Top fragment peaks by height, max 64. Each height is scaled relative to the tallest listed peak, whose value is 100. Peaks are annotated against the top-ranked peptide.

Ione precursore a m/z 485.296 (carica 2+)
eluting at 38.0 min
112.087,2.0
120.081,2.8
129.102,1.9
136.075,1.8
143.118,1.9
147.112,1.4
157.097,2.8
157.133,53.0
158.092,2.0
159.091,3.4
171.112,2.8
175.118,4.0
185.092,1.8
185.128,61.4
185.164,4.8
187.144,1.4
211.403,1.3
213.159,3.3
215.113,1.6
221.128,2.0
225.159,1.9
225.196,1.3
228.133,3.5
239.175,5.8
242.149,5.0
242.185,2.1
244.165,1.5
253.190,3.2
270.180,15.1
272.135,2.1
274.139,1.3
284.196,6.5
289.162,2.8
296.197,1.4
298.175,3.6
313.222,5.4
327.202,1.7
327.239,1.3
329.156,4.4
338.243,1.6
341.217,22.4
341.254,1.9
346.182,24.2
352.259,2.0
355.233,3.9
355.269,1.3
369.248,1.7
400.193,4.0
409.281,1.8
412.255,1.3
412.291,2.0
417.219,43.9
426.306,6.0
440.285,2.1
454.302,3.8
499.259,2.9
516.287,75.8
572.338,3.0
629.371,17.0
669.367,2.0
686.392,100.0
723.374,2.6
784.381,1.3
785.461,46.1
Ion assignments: 175.118 is y1 +R; 289.162 is y3 +GG; 346.182 is y4 +G; 417.219 is y5 +A; 516.287 is y6 +V; 629.371 is y7 +I; 686.392 is y8 +G; 785.461 is y9 +V; 185.128 is b2 +AL; 284.196 is b3 +V; 341.217 is b4 +G; 454.302 is b5 +I; 158.092 is y1-17; 215.113 is y2-17; 272.135 is y3-17; 329.156 is y4-17; 400.193 is y5-17; 499.259 is y6-17; 669.367 is y8-17; 157.133 is a2; 313.222 is a4; 426.306 is a5; 129.102 is int VG-28; 143.118 is int GI-28; 157.097 is int VG; 171.112 is int GI; 185.164 is int LV-28; 213.159 is int LV; 228.133 is int VAG; 270.180 is int LVG; 369.248 is int VGIV; 112.087 is imm. R-17
Ranking:
  ALVGIVAGGGR | very high, 99%
Share of listed intensity explained: 88%; Residues whose order the peaks leave open: A1-L2

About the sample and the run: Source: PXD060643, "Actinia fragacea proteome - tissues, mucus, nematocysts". Sample origin: Actinia fragacea. The enzyme used for digestion was trypsin. MS used: Q Exactive HF.